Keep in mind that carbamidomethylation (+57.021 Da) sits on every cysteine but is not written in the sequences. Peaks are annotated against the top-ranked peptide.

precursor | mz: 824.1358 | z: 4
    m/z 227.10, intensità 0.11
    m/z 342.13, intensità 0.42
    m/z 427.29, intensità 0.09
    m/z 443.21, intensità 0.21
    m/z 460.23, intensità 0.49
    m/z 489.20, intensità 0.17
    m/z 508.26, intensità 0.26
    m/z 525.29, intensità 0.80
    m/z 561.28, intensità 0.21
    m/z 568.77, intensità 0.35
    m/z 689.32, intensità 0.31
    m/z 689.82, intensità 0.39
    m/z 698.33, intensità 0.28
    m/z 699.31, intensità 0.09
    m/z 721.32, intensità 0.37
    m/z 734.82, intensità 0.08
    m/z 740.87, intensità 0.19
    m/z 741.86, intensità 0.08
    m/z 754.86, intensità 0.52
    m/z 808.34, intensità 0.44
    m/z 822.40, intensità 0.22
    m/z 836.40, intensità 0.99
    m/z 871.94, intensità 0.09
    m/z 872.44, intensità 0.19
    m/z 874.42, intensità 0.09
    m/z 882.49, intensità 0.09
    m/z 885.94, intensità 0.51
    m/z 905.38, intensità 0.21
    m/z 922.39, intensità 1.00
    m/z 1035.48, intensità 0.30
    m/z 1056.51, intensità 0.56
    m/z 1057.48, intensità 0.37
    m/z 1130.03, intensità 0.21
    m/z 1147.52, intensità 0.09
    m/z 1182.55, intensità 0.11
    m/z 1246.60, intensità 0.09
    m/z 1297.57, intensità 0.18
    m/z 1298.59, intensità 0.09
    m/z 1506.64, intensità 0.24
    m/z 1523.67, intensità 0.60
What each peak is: 227.10 is internal PE, 342.13 is internal PED, 443.21 is y_4-NH3, 460.23 is y_4, 508.26 is b_4-NH3, 525.29 is b_4, 561.28 is y_5, 568.77 is b_9++, 689.32 is b_12-H2O++, 689.82 is b_12-NH3++, 698.33 is b_12++, 721.32 is y_6, 754.86 is b_13++, 808.34 is y_7, 836.40 is b_14++, 874.42 is b_7, 885.94 is b_15++, 922.39 is y_8, 1035.48 is y_9, 1056.51 is b_18++, 1130.03 is b_19++, 1182.55 is y_10, 1297.57 is y_11, 1506.64 is y_13-NH3, 1523.67 is y_13
Proposed sequence: RRPDHPDFDASTLYVPEDFLNSCTPGMR
How sure: 99%
Alternatives: none
Source protein: DNA mismatch repair protein Msh6 (MSH6, P52701); Residues the ladder does not order: R1-D4, H5-D7, F8-D9, A10-T12, P16-E17, P25-R28

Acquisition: Source species: Homo sapiens. The sample: material: cultured colon cancer cells; method: Q Exactive LC-MS/MS. Proteolysis was carried out with trypsin. Tandem mass spectra were obtained by HCD.